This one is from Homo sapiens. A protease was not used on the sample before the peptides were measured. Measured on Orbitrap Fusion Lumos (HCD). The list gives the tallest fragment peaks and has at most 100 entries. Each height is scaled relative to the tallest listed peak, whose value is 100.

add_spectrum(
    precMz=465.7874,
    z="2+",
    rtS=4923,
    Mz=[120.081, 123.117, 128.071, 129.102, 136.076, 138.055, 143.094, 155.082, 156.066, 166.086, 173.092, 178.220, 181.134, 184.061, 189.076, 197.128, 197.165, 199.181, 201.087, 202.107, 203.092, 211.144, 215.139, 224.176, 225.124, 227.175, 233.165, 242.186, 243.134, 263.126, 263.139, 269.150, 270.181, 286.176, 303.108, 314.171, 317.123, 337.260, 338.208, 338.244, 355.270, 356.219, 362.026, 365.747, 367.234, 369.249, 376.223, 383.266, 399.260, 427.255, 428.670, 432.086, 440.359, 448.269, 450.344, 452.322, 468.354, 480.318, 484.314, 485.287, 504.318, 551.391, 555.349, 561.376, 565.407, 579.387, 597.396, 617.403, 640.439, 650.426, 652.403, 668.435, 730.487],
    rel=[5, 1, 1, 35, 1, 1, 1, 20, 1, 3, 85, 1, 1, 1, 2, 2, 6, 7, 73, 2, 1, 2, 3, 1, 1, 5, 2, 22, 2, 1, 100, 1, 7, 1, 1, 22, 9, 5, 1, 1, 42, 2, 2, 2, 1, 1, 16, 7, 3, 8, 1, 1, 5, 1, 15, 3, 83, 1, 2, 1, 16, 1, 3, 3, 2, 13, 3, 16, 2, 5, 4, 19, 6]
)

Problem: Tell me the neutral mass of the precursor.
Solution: The expression (m/z − 1.00728) × 2 evaluates to 929.560 Da.

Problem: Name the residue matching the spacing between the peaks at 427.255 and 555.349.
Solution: The gap comes to 128.094. The residue that fits is lysine (K), residue mass 128.095.

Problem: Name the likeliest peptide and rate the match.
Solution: AELLKIPF - 99%

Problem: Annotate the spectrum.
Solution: 120.081 imm. F; 166.086 y1; 173.092 a2; 199.181 internal LL-CO; 201.087 b2; 211.144 internal IP; 215.139 internal EL-CO; 225.124 internal EL-H2O; 227.175 internal LL; 242.186 internal LK; 243.134 internal EL; 263.139 y2; 286.176 a3; 314.171 b3; 338.208 internal ELL-H2O; 355.270 internal LLK; 356.219 internal ELL; 365.747 y6²⁺; 376.223 y3; 399.260 a4; 427.255 b4; 452.322 internal LKIP; 468.354 internal LLKI; 484.314 internal ELLK; 504.318 y4; 555.349 b5; 617.403 y5; 640.439 a6; 650.426 b6-H2O; 668.435 b6; 730.487 y6